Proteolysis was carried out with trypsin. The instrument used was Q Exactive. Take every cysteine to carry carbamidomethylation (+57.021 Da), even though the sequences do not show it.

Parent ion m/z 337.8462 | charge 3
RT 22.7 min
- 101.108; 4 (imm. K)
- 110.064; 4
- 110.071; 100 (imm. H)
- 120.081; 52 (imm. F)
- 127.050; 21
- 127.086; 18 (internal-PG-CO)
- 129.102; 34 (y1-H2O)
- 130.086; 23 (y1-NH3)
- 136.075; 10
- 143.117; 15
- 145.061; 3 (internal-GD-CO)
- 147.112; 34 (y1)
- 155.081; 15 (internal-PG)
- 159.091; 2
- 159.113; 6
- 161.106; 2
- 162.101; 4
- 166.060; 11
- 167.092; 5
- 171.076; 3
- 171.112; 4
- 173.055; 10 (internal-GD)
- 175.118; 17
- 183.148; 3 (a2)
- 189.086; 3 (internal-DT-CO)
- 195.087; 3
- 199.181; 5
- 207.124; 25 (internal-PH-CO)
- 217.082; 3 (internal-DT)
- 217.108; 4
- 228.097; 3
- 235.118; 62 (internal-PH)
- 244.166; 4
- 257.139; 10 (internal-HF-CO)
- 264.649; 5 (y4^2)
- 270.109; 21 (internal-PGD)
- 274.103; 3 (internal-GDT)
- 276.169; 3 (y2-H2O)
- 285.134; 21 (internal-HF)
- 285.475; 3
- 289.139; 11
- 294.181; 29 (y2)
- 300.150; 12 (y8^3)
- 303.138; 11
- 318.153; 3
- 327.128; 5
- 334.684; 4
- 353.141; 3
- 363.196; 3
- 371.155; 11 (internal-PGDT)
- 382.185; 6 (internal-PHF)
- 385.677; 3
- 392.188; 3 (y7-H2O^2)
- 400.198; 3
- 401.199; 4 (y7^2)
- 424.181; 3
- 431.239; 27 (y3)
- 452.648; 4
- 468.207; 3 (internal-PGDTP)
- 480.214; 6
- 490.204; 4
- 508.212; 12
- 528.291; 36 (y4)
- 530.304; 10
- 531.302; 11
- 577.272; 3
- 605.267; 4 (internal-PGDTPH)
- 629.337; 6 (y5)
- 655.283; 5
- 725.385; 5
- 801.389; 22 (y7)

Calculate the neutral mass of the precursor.
The m/z less the proton mass (1.00728), all multiplied by 3, is 1010.517 Da.

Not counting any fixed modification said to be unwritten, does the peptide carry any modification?
Nope.

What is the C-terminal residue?
Lysine, written K.

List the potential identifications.
LPGDTPHFK, 0.99